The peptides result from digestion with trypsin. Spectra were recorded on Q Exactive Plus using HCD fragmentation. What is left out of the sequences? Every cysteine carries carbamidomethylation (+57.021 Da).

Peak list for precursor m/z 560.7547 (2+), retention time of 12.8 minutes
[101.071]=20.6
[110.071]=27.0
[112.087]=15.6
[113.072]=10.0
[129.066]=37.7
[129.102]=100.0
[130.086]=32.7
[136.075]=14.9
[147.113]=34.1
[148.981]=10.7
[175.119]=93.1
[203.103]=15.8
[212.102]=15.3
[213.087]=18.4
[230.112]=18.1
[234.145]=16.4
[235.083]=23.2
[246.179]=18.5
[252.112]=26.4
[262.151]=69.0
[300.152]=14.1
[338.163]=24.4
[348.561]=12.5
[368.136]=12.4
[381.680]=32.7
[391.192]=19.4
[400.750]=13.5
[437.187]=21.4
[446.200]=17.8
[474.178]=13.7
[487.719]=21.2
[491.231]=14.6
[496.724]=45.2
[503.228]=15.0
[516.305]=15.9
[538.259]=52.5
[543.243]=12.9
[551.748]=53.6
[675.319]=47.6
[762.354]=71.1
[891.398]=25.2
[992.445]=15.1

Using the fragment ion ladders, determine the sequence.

With m/z 560.7547 and charge 2+, the precursor has a neutral mass of 1119.495 Da.

y ladder, read from the C-terminal end, beginning with water plus a proton (19.018):
y1 175.119: +156.101 = R
y2 262.151: +87.032 = S
y3 391.192: +129.041 = E
y4 538.259: +147.067 = F
y5 675.319: +137.060 = H
y6 762.354: +87.035 = S
y7 891.398: +129.044 = E
y8 992.445: +101.047 = T
From the final y ion to the whole peptide (MH+): 128.06 = possibly Q, or A + G (order not shown)

b series, reading in from the N-terminus, initial value a proton (1.007):
b? 129.066: +128.059 = possibly Q, or A + G (order not shown)
b? 230.112: +101.046 = T

Partial sequence: (128.059 Da)TESHFESR.

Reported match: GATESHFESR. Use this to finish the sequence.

128.059: GA, 128.059 by calculation
The peptide's calculated mass is 1119.495 Da.

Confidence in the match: confident, 99%
Assigned peaks: 101.071: a2, 110.071: immonium H, 112.087: immonium R-NH3, 129.066: b2, 175.119: y1, 212.102: b3-H2O, 230.112: b3, 262.151: y2, 338.163: y5++, 381.680: y6++, 391.192: y3, 446.200: y7++, 487.719: y8-H2O++, 496.724: y8++, 538.259: y4, 551.748: prec-H2O++, 675.319: y5, 762.354: y6, 891.398: y7, 992.445: y8